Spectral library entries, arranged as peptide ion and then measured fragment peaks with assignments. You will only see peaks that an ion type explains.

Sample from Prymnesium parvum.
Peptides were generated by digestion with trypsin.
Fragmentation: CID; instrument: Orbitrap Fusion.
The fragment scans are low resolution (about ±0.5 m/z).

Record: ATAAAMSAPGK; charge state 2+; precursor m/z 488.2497
{147.18, 599} y1+
{173.18, 132} b2+
{226.16, 255} b3-H2O+
{244.19, 626} b3+
{297.14, 111} b4-H2O+
{301.24, 545} y3+
{315.16, 118} b4+
{372.20, 455} y4+
{386.18, 202} b5+
{459.21, 315} y5+
{479.28, 999} parent-H2O++
{517.29, 160} b6+
{590.31, 436} y6+
{604.31, 127} b7+
{657.38, 182} b8-H2O+
{661.34, 315} y7+
{662.34, 131} y7+ M+1
{675.28, 264} b8+
{732.35, 200} y8+
{803.42, 263} y9+
Confidence: near certain

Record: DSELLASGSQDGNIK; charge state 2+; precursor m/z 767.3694
{260.11, 126} y2+
{374.23, 211} y3+
{558.14, 224} b5+
{611.28, 142} b6-H2O+
{629.32, 312} b6+
{698.35, 154} b7-H2O+
{716.32, 296} b7+
{758.38, 999} parent-H2O++
{818.49, 692} y8+
{860.35, 137} b9+
{905.40, 394} y9+
{976.53, 752} y10+
{1089.53, 186} y11+
Confidence: near certain